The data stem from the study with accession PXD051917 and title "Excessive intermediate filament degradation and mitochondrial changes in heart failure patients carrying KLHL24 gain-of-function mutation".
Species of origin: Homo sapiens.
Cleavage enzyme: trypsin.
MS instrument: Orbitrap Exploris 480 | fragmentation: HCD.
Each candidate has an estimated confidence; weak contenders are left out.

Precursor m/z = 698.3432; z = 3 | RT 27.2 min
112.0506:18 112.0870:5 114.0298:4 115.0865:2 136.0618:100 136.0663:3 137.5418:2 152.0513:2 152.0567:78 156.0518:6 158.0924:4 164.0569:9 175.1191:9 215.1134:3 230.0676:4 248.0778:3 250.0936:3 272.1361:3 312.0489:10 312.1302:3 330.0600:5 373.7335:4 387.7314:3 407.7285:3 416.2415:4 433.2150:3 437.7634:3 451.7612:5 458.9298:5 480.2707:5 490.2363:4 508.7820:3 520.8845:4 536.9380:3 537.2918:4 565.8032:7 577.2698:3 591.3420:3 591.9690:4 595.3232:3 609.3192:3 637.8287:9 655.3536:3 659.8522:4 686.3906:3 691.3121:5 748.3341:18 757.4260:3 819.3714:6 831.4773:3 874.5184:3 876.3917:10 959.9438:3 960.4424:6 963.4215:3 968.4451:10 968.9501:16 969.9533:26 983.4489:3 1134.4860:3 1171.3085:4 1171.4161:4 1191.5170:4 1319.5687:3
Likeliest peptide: [+304.2071]-RGGGAAGAGGGGSGAGGGSGGSGGR
Conf.: 99%
PTMs: a TMTpro tag on the N-terminus | Molecular formula: C73[13C]7H134N32[15N]2O32 | Theoretical neutral mass: 2092.0079 Da | Error: -0.1 ppm | Intensity explained: 28% | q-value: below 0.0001 | Measured neutral mass: 2092.008 Da
Labelled peaks: {"y1+": 175.1191, "y5+": 433.2150, "y6+": 490.2363, "y7+": 577.2698, "y9+": 691.3121, "y10+": 748.3341, "y11+": 819.3714, "y12+": 876.3917, "y13+": 963.4215, "y16+": 1134.4860, "y17+": 1191.5170, "y19+": 1319.5687, "b6++": 387.7314, "b7+": 831.4773, "b7++": 416.2415, "b8++": 451.7612, "b9++": 480.2707, "b10++": 508.7820, "b11++": 537.2918, "b12++": 565.8032, "b13++": 609.3192, "b14++": 637.8287, "y1-NH3+": 158.0924, "y2-NH3+": 215.1134, "y3-NH3+": 272.1361, "b5-NH3+": 686.3906, "b6-NH3+": 757.4260, "b7-NH3++": 407.7285, "immonium R-NH3": 112.0870}